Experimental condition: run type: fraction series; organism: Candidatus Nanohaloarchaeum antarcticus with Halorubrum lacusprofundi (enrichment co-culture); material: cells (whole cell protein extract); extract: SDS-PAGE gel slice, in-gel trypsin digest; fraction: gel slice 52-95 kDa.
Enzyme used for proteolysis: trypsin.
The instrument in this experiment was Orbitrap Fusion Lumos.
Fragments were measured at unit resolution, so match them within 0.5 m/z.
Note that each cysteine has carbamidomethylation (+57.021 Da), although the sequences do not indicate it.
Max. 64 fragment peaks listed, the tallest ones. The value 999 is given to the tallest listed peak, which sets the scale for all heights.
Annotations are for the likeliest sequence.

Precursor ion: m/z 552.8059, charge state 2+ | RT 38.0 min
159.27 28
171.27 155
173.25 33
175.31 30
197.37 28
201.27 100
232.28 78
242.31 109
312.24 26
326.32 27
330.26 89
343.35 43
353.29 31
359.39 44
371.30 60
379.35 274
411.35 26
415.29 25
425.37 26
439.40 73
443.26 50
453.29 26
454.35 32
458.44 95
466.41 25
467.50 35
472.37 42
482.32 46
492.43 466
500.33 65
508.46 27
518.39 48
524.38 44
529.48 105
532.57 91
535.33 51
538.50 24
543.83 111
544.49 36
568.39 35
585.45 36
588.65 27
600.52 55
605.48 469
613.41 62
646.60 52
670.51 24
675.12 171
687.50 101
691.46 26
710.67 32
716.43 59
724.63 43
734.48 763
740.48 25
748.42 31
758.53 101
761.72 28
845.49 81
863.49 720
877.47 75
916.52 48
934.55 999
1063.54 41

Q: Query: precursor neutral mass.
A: Evaluating 2 × (m/z − 1.00728) gives 1103.597 Da.

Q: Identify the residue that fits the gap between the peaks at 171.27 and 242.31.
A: The spacing of 71.04 matches alanine (A), whose residue mass is 71.04.

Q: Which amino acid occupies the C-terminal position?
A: R, arginine.

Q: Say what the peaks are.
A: 175.31 -> y1 +R; 232.28 -> y2 +G; 379.35 -> y3 +F; 492.43 -> y4 +L; 605.48 -> y5 +I; 734.48 -> y6 +E; 863.49 -> y7 +E; 934.55 -> y8 +A; 524.38 -> y9++ +L; 171.27 -> b2 +GL; 242.31 -> b3 +A; 371.30 -> b4 +E; 500.33 -> b5 +E; 613.41 -> b6 +I; 716.43 -> y6-H2O; 916.52 -> y8-H2O; 353.29 -> b4-H2O; 482.32 -> b5-H2O; 343.35 -> a4; 472.37 -> a5; 585.45 -> a6; 845.49 -> y7-H2O or a8; 543.83 -> parent-H2O++

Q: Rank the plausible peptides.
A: GLAEEILFGR
Probability correct: 99%

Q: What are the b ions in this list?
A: b2, b3, b4, b5 and b6.

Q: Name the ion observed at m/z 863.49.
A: Identity of m/z 863.49: y7 - the last 7 residues (EEILFGR), charge 1+.

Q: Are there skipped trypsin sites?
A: No, none.